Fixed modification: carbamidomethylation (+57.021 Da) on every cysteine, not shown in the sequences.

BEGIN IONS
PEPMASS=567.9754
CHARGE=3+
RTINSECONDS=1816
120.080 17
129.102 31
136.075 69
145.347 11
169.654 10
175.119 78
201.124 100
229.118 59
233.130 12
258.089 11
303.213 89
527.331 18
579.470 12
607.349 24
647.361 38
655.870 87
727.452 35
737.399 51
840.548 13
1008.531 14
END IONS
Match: VEYPCGRIPVVEKR
Assignment confidence: firm
Other possibilities: none in contention
Error: +0.7 ppm; Explained intensity: 85%; Source protein: Coagulation factor VII (F7, Q8K3U6); Protein positions: 172-185; Stretches of unproven order: V1-E2, G6-I8, P9-E12
Peak annotations: 175.119 = y1; 303.213 = y2; 727.452 = y6; 527.331 = y9(2+); 607.349 = y10(2+); 655.870 = y11(2+); 737.399 = y12(2+); 229.118 = b2; 647.361 = y11-17(2+); 201.124 = a2; 258.089 = internal PC; 136.075 = Y immonium

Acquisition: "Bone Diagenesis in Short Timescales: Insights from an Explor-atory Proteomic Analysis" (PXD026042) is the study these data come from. The sample comes from Rattus rattus. Sample details: material: limb bone; extract: acid-insoluble guanidine hydrochloride extract. enzyme=trypsin. Spectrometer: Q Exactive HF.